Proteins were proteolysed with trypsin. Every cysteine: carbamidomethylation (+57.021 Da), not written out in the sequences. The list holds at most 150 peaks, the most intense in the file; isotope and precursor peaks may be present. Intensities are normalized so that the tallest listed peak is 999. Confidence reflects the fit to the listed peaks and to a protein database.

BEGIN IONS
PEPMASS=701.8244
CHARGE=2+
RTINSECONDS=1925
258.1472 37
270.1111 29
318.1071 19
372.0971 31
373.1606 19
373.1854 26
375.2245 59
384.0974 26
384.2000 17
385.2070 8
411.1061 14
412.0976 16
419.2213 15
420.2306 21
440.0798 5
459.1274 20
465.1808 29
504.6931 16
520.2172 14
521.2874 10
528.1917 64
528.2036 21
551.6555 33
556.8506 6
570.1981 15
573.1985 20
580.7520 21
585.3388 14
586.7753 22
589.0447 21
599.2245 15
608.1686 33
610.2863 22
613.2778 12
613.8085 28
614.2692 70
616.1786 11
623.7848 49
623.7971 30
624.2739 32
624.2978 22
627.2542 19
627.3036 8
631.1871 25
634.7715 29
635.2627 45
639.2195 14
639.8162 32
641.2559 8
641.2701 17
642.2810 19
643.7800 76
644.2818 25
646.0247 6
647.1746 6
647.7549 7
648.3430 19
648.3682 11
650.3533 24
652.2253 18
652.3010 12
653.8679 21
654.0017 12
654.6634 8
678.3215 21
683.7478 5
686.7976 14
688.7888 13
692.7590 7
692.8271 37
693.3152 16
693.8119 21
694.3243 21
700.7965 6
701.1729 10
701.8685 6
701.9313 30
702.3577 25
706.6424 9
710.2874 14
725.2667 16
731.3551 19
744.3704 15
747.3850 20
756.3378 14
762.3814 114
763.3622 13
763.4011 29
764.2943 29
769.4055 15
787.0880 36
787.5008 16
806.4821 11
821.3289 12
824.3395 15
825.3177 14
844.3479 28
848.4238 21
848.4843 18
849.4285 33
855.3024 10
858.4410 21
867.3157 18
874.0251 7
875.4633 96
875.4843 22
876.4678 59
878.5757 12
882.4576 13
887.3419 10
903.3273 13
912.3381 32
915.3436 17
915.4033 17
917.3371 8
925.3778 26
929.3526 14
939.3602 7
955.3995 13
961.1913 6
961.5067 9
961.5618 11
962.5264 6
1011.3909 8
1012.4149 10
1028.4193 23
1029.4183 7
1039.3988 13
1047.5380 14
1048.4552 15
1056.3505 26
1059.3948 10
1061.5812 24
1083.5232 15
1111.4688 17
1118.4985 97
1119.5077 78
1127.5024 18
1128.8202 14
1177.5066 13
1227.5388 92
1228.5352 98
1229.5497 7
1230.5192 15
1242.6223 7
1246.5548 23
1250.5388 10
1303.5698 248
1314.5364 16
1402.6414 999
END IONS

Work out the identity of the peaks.
y2-H2O 258.1472
y6-NH3^2+ 373.1854
y3 375.2245
b4 528.1917
internal QY[Phospho]LN 599.2245
a5 613.2778
y9^2+ 623.7848
b5 641.2701
y10-NH3^2+ 643.7800
y10-NH3^2+ isotope 644.2818
y5 648.3430
y10^2+ 652.3010
parent-H2O^2+ 692.8271
parent-NH3^2+ 693.3152
parent-NH3^2+ isotope 693.8119
y6-H2O 744.3704
y6 762.3814
y7-NH3 858.4410
y7 875.4633
y7 isotope 876.4678
b7 915.3436
b8-NH3 1011.3909
b8 1028.4193
b8 isotope 1029.4183
y8 1118.4985
y8 isotope 1119.5077
b9 1127.5024
y9-H2O 1228.5352
y9 1246.5548
y10 1303.5698
parent 1402.6414

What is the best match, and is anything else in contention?
VGQY[Phospho]LNCIVEK 99%

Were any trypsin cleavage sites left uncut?
Zero missed sites.

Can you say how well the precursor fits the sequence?
The deviation from the calculated m/z of 701.8255 is -1.5 ppm.